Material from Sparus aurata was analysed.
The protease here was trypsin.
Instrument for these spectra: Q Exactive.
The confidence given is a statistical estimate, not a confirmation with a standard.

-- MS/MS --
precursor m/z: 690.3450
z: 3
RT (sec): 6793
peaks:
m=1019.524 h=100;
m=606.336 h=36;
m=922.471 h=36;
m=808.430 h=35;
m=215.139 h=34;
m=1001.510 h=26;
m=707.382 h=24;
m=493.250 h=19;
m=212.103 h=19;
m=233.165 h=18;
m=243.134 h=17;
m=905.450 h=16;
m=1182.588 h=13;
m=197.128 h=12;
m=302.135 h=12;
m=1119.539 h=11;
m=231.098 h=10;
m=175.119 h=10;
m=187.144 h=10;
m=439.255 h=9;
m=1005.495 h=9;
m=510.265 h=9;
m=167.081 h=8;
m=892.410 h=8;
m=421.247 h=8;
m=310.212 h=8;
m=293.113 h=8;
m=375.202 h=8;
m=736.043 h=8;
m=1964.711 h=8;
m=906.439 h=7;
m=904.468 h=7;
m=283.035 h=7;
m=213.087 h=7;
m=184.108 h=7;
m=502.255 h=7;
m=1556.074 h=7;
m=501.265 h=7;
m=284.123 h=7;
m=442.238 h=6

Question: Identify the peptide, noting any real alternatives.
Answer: ELLTEAETYPNTTLNFGR - 0.99

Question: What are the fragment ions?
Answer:
| m/z | ion |
|---|---|
| 175.119 | y1 |
| 184.108 | int. PN-CO |
| 212.103 | int. PN |
| 213.087 | int. TE-H2O |
| 215.139 | a2 |
| 231.098 | int. TE |
| 243.134 | b2 |
| 284.123 | int. TEA-H2O |
| 302.135 | int. TEA |
| 375.202 | int. LNF |
| 439.255 | b4-H2O |
| 493.250 | y4 |
| 501.265 | y9-H2O++ |
| 510.265 | y9++ |
| 606.336 | y5 |
| 707.382 | y6 |
| 808.430 | y7 |
| 904.468 | y8-H2O |
| 905.450 | y8-NH3 |
| 922.471 | y8 |
| 1001.510 | y9-H2O |
| 1019.524 | y9 |
| 1182.588 | y10 |

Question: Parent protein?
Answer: Kynurenine 3-monooxygenase (KMO, A0A671TRG2), residues 120 to 137.

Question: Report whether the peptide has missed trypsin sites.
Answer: None.